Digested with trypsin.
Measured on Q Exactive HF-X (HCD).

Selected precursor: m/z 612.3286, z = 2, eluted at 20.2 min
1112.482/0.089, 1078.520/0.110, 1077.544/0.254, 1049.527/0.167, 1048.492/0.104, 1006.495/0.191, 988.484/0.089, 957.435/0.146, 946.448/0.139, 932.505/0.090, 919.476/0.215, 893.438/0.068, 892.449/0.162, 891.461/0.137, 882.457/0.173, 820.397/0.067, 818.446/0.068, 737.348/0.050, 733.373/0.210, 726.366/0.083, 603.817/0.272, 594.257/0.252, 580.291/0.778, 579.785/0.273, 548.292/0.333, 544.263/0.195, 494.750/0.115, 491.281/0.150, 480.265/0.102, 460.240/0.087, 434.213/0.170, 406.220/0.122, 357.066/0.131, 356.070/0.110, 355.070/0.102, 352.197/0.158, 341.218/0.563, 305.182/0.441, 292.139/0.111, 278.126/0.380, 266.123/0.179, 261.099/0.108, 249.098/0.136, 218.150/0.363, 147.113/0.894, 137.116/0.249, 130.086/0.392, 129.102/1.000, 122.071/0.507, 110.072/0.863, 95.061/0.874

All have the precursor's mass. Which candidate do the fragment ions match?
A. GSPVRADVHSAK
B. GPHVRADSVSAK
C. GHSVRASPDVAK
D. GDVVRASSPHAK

B; GPHVRADSVSAK. Matched b and y ion counts: 7 for A, 12 for B, 4 for C and 4 for D.

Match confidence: 0.99
Marked peaks:
m/z 147.11: y1
m/z 218.15: y2
m/z 305.18: y3
m/z 491.28: y5
m/z 932.51: y9
m/z 292.14: b3
m/z 733.37: b7
m/z 820.40: b8
m/z 919.48: b9
m/z 460.24: b9++
m/z 1006.50: b10
m/z 1077.54: b11
m/z 129.10: y1-H2O
m/z 130.09: y1-NH3
m/z 988.48: b10-H2O
m/z 494.75: b10-H2O++
m/z 603.82: prec-NH3++
m/z 110.07: imm H